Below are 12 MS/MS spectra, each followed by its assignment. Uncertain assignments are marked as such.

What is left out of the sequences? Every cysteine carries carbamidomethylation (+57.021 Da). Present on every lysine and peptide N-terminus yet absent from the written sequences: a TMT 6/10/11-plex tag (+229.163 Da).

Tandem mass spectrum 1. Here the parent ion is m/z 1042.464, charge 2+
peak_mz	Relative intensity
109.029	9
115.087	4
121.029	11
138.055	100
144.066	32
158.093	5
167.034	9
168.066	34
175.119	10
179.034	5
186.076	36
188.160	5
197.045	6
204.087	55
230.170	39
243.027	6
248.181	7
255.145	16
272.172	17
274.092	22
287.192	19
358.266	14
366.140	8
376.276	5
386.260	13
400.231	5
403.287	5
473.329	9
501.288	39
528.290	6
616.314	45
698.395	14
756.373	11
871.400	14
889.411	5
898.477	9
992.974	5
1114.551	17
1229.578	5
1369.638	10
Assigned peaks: {"175.119": "y(1) +R", "272.172": "y(2) +P", "400.231": "y(3) +Q", "528.290": "y(4) +Q", "698.395": "y(6) +AV", "898.477": "y(8) +AE", "1114.551": "y(10) +SE", "1229.578": "y(11) +D", "287.192": "b(1) +G", "386.260": "b(2) +V", "501.288": "b(3) +D", "616.314": "b(4) +D", "158.093": "y(1)-NH3", "255.145": "y(2)-NH3", "1369.638": "y(13)-H3PO4", "756.373": "b(6)-H3PO4", "871.400": "b(7)-H3PO4", "358.266": "a(2)", "992.974": "p-H3PO4^2", "230.170": "intact tag"}
Likeliest peptide: GVDDGT[Phospho]DSEAEAVQQPR as its M+1 isotope
How sure: 95%
Bonds covered: 12 of 16

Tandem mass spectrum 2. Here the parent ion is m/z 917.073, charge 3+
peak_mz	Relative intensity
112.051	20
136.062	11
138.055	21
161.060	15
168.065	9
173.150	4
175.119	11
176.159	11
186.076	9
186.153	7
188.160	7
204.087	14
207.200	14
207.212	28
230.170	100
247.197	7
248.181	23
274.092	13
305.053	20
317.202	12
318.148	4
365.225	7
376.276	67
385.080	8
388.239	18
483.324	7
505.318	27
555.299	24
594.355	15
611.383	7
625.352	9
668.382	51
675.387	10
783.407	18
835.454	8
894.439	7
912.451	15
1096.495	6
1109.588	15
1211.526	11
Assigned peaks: none made
Likeliest peptide: none found

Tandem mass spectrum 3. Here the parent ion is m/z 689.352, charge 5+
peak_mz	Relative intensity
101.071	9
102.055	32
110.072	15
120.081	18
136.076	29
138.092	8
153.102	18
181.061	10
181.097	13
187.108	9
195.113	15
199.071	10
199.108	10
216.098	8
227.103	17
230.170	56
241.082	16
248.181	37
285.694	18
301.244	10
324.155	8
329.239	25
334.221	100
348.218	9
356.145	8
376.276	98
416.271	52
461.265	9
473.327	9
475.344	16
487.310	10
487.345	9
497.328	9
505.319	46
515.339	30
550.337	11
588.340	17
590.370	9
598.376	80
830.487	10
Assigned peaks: none made
Likeliest peptide: unassigned

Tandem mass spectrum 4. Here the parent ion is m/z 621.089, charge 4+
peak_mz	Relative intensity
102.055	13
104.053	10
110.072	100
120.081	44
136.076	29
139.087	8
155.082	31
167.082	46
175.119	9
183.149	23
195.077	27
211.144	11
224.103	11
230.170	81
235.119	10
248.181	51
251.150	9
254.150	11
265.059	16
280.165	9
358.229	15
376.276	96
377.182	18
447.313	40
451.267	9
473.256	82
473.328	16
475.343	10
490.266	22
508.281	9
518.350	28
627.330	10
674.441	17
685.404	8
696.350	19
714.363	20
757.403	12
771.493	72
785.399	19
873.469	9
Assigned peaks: none made
Likeliest peptide: unknown

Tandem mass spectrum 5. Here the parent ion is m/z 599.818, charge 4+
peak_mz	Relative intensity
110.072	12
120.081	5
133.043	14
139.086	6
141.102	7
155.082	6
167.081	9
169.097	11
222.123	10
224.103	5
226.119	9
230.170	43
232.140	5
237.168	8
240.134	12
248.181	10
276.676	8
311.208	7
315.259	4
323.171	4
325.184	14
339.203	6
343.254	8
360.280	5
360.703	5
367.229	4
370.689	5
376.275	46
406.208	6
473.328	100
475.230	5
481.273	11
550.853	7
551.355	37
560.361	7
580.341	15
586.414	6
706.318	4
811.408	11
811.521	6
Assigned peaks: none made
Likeliest peptide: unknown

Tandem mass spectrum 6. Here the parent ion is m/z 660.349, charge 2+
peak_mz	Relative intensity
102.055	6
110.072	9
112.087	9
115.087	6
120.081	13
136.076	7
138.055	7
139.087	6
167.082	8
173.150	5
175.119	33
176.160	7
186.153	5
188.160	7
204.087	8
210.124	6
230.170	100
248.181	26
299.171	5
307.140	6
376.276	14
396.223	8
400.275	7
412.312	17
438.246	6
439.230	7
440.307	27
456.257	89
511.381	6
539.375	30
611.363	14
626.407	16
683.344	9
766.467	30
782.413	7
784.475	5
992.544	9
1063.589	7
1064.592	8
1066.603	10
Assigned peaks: {"175.119": "y(1) +R", "456.257": "y(4) +PPS", "440.307": "b(2) +PI", "539.375": "b(3) +V", "626.407": "b(4) +S", "438.246": "y(4)-H2O", "439.230": "y(4)-NH3", "683.344": "y(7)-H3PO4", "782.413": "y(8)-H3PO4", "766.467": "b(6)-H3PO4", "412.312": "a(2)", "511.381": "a(3)", "611.363": "p-H3PO4^2", "112.087": "immonium R-NH3", "230.170": "intact tag"}
Likeliest peptide: PIVSAS[Phospho]PPSR
How sure: 98%
Bonds covered: 5 of 9

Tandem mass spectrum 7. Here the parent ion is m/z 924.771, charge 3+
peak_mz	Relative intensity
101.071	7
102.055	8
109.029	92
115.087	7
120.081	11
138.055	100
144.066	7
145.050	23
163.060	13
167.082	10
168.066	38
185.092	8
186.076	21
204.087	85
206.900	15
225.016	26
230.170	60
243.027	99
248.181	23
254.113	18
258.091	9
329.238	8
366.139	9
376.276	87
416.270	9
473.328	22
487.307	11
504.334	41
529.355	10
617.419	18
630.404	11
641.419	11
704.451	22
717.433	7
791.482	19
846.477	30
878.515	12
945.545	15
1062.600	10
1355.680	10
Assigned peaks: {"376.276": "y(1) +K", "504.334": "y(2) +Q", "617.419": "y(3) +L", "704.451": "y(4) +S", "791.482": "y(5) +S", "878.515": "y(6) +S", "1062.600": "y(8) +PS", "329.238": "b(1) +V", "416.270": "b(2) +S", "529.355": "b(3) +I", "630.404": "b(4) +T", "717.433": "b(5) +S", "846.477": "b(6) +E", "945.545": "b(7) +V", "487.307": "y(2)-NH3", "101.071": "immonium Q", "102.055": "immonium E", "230.170": "intact tag"}
Likeliest peptide: VSITSEVES[Phospho]TSNS[Phospho]PSSSSLQK
How sure: 40%
Other possibilities: VSITSEVESTS[Phospho]NS[Phospho]PSSSSLQK (confidence 20%); VSITSEVEST[Phospho]SNS[Phospho]PSSSSLQK (confidence 15%); VSITSEVES[Phospho]TS[Phospho]NSPSSSSLQK (confidence 10%)
The doubt is over which residue is modified.

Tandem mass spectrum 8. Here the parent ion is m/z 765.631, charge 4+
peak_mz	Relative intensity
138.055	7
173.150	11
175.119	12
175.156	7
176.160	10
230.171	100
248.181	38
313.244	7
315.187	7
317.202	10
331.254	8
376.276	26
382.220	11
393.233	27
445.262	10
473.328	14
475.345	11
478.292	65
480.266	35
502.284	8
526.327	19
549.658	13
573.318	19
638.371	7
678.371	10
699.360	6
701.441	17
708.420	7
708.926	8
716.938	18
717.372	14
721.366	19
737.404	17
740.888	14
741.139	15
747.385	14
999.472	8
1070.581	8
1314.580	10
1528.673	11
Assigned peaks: {"376.276": "y(1) +K", "475.345": "y(2) +V", "701.441": "y(4) +PE", "526.327": "y(7)^2 +PPR", "716.938": "y(10)^2 +PQR", "478.292": "y(10)^3", "549.658": "y(12)^3 +VD", "317.202": "b(1) +S", "445.262": "b(2) +Q", "502.284": "b(3) +G", "573.318": "b(4) +A", "708.420": "y(10)-NH3^2", "699.360": "b(6)-H3PO4", "999.472": "b(9)-H3PO4", "1314.580": "b(12)-H3PO4", "1528.673": "b(14)-H3PO4", "740.888": "p-H3PO4^4", "382.220": "int(PQR)", "230.171": "intact tag", "708.926": "y(10)-NH3^2 13C", "741.139": "p-H3PO4^4 13C"}
Likeliest peptide: SQGAGS[Phospho]GQDEADVDPQRPPRPEVK as its M+1 isotope
How sure: 99%
Bonds covered: 10 of 23

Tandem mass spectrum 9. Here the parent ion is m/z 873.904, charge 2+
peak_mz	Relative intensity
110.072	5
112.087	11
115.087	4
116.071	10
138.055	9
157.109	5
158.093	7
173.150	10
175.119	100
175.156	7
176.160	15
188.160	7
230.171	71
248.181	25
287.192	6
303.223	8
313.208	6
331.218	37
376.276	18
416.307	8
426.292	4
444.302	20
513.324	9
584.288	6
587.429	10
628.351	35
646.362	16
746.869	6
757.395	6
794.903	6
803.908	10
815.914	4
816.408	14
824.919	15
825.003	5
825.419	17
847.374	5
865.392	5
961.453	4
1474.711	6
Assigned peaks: {"175.119": "y(1) +R", "331.218": "b(1) +T", "444.302": "b(2) +L", "646.362": "b(4) +SD", "157.109": "y(1)-H2O", "158.093": "y(1)-NH3", "313.208": "y(2)-H2O", "426.292": "b(2)-H2O", "513.324": "b(3)-H2O", "628.351": "b(4)-H2O", "757.395": "b(5)-H2O", "1474.711": "b(11)-H3PO4", "303.223": "a(1)", "416.307": "a(2)", "824.919": "p-H3PO4^2", "865.392": "p-NH3^2", "112.087": "immonium R-NH3", "230.171": "intact tag", "825.419": "p-H3PO4^2 13C"}
Likeliest peptide: TLSDESICS[Phospho]NRR
How sure: 60%
Other possibilities: TLSDES[Phospho]ICSNRR (confidence 25%)
The doubt is over which residue is modified.

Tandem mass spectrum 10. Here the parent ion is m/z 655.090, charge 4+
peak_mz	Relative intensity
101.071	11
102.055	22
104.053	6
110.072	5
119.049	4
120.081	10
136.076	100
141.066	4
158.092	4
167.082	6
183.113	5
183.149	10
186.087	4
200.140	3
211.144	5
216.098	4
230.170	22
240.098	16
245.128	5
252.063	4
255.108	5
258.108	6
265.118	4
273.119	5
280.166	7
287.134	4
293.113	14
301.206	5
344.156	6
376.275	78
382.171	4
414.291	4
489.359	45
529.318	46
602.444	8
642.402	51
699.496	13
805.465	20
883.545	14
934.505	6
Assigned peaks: none made
Likeliest peptide: not identified

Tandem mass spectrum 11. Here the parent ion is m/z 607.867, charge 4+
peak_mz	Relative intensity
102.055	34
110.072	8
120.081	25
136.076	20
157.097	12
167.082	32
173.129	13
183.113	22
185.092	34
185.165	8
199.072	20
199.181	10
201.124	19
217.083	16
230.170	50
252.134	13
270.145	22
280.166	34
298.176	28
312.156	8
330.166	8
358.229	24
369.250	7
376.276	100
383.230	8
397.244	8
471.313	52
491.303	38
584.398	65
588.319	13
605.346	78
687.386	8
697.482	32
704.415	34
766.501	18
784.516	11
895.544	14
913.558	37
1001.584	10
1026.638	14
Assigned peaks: {"376.276": "y(1) +K", "491.303": "y(2) +D", "605.346": "y(3) +N", "704.415": "y(4) +V", "1001.584": "y(7) +PSI", "358.229": "b(1) +Q", "471.313": "b(2) +I", "584.398": "b(3) +I", "697.482": "b(4) +I", "784.516": "b(5) +S", "913.558": "b(6) +E", "1026.638": "b(7) +I", "588.319": "y(3)-NH3", "687.386": "y(4)-NH3", "766.501": "b(5)-H2O", "895.544": "b(6)-H2O", "157.097": "int(PS-CO)", "167.082": "int(PS-H2O)", "173.129": "int(IS-CO)", "183.113": "int(IS-H2O)", "185.092": "int(PS)", "199.072": "int(SE-H2O)", "201.124": "int(IS)", "217.083": "int(SE)", "280.166": "int(SLP-H2O)", "298.176": "int(SLP)", "312.156": "int(ISE-H2O)", "330.166": "int(ISE)", "397.244": "int(PSIV)", "102.055": "immonium E", "230.170": "intact tag"}
Likeliest peptide: QIIISEIISSLPSIVNDK as its M+1 isotope
How sure: 99%
Bonds covered: 12 of 17

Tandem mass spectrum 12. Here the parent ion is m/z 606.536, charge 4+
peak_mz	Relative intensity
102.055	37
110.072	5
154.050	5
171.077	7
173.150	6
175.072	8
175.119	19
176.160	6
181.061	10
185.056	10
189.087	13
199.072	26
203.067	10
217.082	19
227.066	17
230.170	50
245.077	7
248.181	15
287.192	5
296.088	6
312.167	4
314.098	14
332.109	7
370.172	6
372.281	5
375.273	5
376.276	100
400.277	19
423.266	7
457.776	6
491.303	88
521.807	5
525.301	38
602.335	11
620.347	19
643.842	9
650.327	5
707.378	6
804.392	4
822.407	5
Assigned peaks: none made
Likeliest peptide: no peptide assigned

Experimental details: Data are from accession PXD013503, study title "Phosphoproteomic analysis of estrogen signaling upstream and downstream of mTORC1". The sample originates from Homo sapiens. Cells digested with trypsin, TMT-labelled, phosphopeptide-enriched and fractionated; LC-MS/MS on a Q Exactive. Spectra from Q Exactive.